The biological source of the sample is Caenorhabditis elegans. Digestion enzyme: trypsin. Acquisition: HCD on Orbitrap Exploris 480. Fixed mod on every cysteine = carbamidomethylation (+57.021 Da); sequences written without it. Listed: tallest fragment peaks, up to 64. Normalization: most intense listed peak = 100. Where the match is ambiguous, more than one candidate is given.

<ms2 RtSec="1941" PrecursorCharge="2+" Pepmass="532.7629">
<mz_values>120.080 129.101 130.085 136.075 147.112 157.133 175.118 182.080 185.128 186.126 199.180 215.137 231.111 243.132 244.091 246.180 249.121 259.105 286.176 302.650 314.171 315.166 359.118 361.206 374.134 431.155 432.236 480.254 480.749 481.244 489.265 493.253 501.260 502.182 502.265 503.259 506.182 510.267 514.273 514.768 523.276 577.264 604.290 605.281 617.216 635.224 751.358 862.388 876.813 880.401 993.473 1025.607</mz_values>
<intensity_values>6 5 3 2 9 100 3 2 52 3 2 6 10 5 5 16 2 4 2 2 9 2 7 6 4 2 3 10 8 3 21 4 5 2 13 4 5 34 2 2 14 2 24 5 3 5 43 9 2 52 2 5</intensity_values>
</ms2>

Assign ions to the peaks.
120.080 [Imm-F]; 129.101 [y1-18]; 130.085 [y1-17]; 147.112 [y1]; 157.133 [a2]; 185.128 [b2]; 215.137 [int LE-28]; 243.132 [int LE]; 244.091 [int DGA]; 246.180 [y2]; 286.176 [a3]; 302.650 [y6^2]; 314.171 [b3]; 359.118 [int DGAD]; 361.206 [y3]; 489.265 [y5]; 604.290 [y6]; 751.358 [y7]; 862.388 [y8-18]; 880.401 [y8]

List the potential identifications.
{"ALEFDGADVK": "probable"}

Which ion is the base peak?
Peak m/z 157.133 -> a2: the first 2 residues (AL), charge 1+, minus CO.

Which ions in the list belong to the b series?
b2 and b3.